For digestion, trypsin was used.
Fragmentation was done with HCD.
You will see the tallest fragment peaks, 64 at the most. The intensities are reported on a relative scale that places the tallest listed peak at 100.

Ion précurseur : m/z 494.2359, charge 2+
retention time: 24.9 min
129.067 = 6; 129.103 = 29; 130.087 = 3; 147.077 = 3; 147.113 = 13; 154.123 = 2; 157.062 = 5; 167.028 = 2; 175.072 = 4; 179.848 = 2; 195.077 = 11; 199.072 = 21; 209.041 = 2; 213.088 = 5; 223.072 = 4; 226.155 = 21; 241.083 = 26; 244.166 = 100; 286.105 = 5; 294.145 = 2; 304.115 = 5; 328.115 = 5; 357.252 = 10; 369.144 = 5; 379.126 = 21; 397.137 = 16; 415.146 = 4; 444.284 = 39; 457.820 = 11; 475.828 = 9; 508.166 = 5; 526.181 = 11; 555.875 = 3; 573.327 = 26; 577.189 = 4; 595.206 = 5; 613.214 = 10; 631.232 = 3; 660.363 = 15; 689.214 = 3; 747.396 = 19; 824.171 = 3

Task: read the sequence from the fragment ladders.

Precursor m/z 494.2359, charge 2+, neutral mass 986.457 Da.

y series, read from the C-terminus, beginning at water plus a proton (19.018):
y1 147.113: +128.095 = K
y2 244.166: +97.053 = P
y3 357.252: +113.086 = L/I
y4 444.284: +87.032 = S
y5 573.327: +129.043 = E
y6 660.363: +87.036 = S
y7 747.396: +87.033 = S
Beyond the last y ion, up to the whole peptide (MH+): 240.07 = a gap, left open

b-ion ladder, read starting at the N-terminus, from a single proton (1.007):
b? 241.083: +240.076 = a gap, left open
b? 328.115: +87.032 = S
b? 415.146: +87.031 = S
b? 631.232: +216.086 = maybe D + T, or E + S; order not shown
Difference between MH+ less water and the last b ion: 338.22 = a gap, left open

Reading, N- to C-terminus: <240.076>SSESLPK (unresolved stretches are given as masses). Mass does not tell L from I, so L stands for either.

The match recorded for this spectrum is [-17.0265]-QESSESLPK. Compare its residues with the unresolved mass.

[-17.0265]-QE accounts for the 240.076 gap (calc. 240.075).
Peptide mass: 986.456 Da (calculated).

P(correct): 0.99
Peak annotations: [(129.103, "y1-H2O"), (130.087, "y1-NH3"), (147.077, "SS-CO internal"), (147.113, "y1"), (157.062, "SS-H2O internal"), (175.072, "SS internal"), (213.088, "a2"), (223.072, "b2-H2O"), (226.155, "y2-H2O"), (241.083, "b2"), (244.166, "y2"), (286.105, "ESS-H2O internal"), (304.115, "ESS internal"), (328.115, "b3"), (357.252, "y3"), (397.137, "b4-H2O"), (415.146, "b4"), (444.284, "y4"), (526.181, "b5-H2O"), (573.327, "y5"), (613.214, "b6-H2O"), (631.232, "b6"), (660.363, "y6"), (747.396, "y7")]